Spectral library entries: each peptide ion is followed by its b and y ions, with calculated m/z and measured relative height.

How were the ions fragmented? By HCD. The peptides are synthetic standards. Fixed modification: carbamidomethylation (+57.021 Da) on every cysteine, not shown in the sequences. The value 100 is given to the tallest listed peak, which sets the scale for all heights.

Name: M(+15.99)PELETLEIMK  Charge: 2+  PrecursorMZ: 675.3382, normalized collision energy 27
[1202.634, 36] = y10
[1105.581, 57] = y9
[1072.523, 14] = b9
[976.538, 93] = y8
[959.439, 36] = b8
[863.454, 100] = y7
[734.412, 100] = y6
[717.312, 7] = b6
[633.364, 29] = y5
[616.265, 21] = b5
[601.820, 64] = y10(2+)
[520.280, 29] = y4
[487.222, 21] = b4
[391.237, 36] = y3
[374.138, 57] = b3
[278.153, 64] = y2
[245.095, 64] = b2
[147.113, 43] = y1

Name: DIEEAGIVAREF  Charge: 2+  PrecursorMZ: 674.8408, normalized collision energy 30
[1183.595, 4] = b11
[1120.563, 29] = y10
[1054.553, 5] = b10
[991.521, 36] = y9
[898.452, 3] = b9
[862.478, 65] = y8
[827.415, 4] = b8
[791.441, 100] = y7
[734.420, 19] = y6
[728.346, 5] = b7
[621.336, 78] = y5
[615.262, 16] = b6
[558.241, 7] = b5
[522.267, 40] = y4
[487.203, 19] = b4
[451.230, 17] = y3
[358.161, 27] = b3
[295.129, 1] = y2
[229.118, 45] = b2
[166.086, 34] = y1

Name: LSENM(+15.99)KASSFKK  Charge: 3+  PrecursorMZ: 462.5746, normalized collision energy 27
[1056.551, 1] = y9
[667.377, 9] = y6
[636.816, 100] = y11(2+)
[620.306, 1] = b11(2+)
[596.340, 20] = y5
[593.300, 20] = y10(2+)
[528.779, 10] = y9(2+)
[509.308, 7] = y4
[422.276, 2] = y3
[395.692, 1] = b7(2+)
[360.173, 1] = b6(2+)
[298.674, 2] = y5(2+)
[275.208, 3] = y2
[201.123, 8] = b2
[147.113, 6] = y1

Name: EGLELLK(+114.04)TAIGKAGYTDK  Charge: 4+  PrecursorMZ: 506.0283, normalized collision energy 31
[1124.595, 4] = y11
[1023.547, 6] = y10
[952.510, 14] = y9
[861.475, 7] = y15(2+)
[839.426, 62] = y8
[796.954, 9] = y14(2+)
[782.404, 11] = y7
[740.412, 17] = y13(2+)
[683.870, 34] = y12(2+)
[654.309, 53] = y6
[583.272, 22] = y5
[562.801, 100] = y11(2+)
[542.282, 9] = b5
[531.638, 13] = y14(3+)
[512.277, 59] = y10(2+)
[493.944, 23] = y13(3+)
[480.280, 3] = b13(3+)
[476.759, 98] = y9(2+)
[456.249, 28] = y12(3+)
[449.256, 3] = b7(2+)
[429.198, 4] = b4
[420.217, 45] = y8(2+)
[391.706, 16] = y7(2+)
[363.187, 8] = y3
[327.658, 4] = y6(2+)
[300.155, 9] = b3
[262.140, 5] = y2
[187.071, 9] = b2
[147.113, 25] = y1